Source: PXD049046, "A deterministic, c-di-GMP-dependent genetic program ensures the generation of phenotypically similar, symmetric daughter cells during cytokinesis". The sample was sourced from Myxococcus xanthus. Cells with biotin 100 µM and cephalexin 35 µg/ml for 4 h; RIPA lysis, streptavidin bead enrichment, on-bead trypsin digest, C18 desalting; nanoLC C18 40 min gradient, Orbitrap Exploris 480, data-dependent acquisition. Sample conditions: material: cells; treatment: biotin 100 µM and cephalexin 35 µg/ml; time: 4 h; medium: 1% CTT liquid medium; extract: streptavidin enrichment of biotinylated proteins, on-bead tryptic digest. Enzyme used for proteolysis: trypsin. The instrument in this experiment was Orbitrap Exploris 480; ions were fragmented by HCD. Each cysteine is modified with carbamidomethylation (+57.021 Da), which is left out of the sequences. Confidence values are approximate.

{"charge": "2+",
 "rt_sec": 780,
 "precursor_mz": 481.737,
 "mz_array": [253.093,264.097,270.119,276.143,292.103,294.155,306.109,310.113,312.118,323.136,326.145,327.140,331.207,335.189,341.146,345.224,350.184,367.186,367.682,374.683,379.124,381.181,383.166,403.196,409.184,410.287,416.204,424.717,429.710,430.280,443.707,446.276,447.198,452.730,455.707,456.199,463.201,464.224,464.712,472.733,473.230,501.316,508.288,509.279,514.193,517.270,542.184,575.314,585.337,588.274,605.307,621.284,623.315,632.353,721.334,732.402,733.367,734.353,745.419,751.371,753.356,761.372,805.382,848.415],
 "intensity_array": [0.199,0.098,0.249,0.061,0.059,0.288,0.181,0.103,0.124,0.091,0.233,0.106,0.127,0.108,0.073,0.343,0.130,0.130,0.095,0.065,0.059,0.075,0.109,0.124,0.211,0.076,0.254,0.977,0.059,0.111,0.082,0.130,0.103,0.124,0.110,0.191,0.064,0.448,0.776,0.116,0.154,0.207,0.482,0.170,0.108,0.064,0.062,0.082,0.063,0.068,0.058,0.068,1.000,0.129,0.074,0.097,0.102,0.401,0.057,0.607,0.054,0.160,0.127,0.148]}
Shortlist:
1. NPQDYLGR (firm, 99%)
Share of listed intensity explained: 41%
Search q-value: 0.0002
Protein match: oxoglutarate dehydrogenase (succinyl-transferring) (HNV28_35180, A0A7Y4IQK5)
Residues: 301-308
Taxon: Myxococcus xanthus
Neutral mass: 961.459 Da
Stretches of unproven order: L6-R8
Matched peaks: 623.315 y5, 424.717 y7^2, 751.371 y6, 508.288 y4, 734.353 y6-NH3, 345.224 y3, 416.204 y7-NH3^2, 473.230 p-NH3^2, 367.186 y6-H2O^2, 472.733 p-H2O^2, 733.367 y6-H2O, 323.136 b3-NH3, 341.146 int PQD, 605.307 y5-H2O